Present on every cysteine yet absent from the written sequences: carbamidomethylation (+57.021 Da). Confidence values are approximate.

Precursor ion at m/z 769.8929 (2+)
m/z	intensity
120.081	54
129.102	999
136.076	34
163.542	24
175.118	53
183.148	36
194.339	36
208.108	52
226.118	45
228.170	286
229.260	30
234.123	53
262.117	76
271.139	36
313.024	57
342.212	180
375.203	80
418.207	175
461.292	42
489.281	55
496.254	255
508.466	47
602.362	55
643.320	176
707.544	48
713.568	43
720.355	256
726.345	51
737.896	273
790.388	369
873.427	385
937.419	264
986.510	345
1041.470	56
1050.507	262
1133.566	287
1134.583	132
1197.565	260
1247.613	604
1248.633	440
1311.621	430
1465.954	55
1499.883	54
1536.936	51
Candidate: VKNFLM[+15.9949]FFSFSR - 99%
Formula: C74H107N17O17S | Bond coverage: 9 of 11 | Protein: UDP-glucuronosyltransferase 3A1 (UGT3A1, Q6NUS8) | Taxon: Homo sapiens | Precursor neutral mass: 1537.771 Da
Assignments:
* 120.08 = immonium F
* 175.12 = y1
* 228.17 = b2
* 342.21 = b3
* 375.20 = b6++
* 489.28 = b4
* 496.25 = y4
* 602.36 = b5
* 643.32 = y5
* 720.36 = y11++
* 737.90 = parent-CH4SO++
* 790.39 = y6
* 873.43 = y7-CH4SO
* 937.42 = y7
* 986.51 = y8-CH4SO
* 1050.51 = y8
* 1197.57 = y9
* 1247.61 = y10-CH4SO
* 1311.62 = y10

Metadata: The sample is from Homo sapiens. The digestion used trypsin. Method used for fragmentation: HCD.